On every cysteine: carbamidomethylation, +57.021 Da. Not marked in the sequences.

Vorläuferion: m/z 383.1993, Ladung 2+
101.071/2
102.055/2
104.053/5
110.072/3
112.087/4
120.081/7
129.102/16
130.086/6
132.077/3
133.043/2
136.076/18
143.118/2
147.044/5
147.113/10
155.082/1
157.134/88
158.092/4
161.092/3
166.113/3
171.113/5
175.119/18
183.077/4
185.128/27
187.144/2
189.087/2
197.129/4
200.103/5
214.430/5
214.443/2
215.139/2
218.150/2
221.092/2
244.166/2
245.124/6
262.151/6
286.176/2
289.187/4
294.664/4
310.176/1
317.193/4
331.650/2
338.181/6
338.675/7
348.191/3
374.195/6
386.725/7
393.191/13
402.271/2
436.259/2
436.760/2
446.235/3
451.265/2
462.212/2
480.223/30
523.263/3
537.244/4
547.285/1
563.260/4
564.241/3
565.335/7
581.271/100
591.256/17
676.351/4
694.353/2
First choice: ALTSMSR
Match confidence: very strong
Could also be: none
Modified residues: none; Calculated mass: 764.3851 Da; Matched intensity: 66%; Bonds covered: 6 of 6; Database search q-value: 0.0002; Source protein: Polymerase delta-interacting protein 3 (Poldip3, Q8BG81); Residues: 249-255; Species: Mus musculus; Measured neutral mass: 764.384 Da
Fragment ions: 175.119 y1 | 262.151 y2 | 393.191 y3 | 480.223 y4 | 581.271 y5 | 694.353 y6 | 185.128 b2 | 286.176 b3 | 158.092 y1-NH3 | 245.124 y2-NH3 | 462.212 y4-H2O | 563.260 y5-H2O | 564.241 y5-NH3 | 676.351 y6-H2O | 338.675 y6-H2O^2 | 157.134 a2 | 374.195 precursor-H2O^2 | 161.092 int. TS-CO | 187.144 int. LT-CO | 189.087 int. TS | 197.129 int. LT-H2O | 215.139 int. LT | 104.053 Imm-M | 112.087 Imm-R-NH3

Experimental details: This sample is of Mus musculus origin. Sample conditions: strain: mHippoE-2; material: hippocampal cell line lysate; extract: RNA pulldown, streptavidin-agarose, biotin elution. Digest: trypsin. Tandem mass spectra were obtained on Q Exactive HF.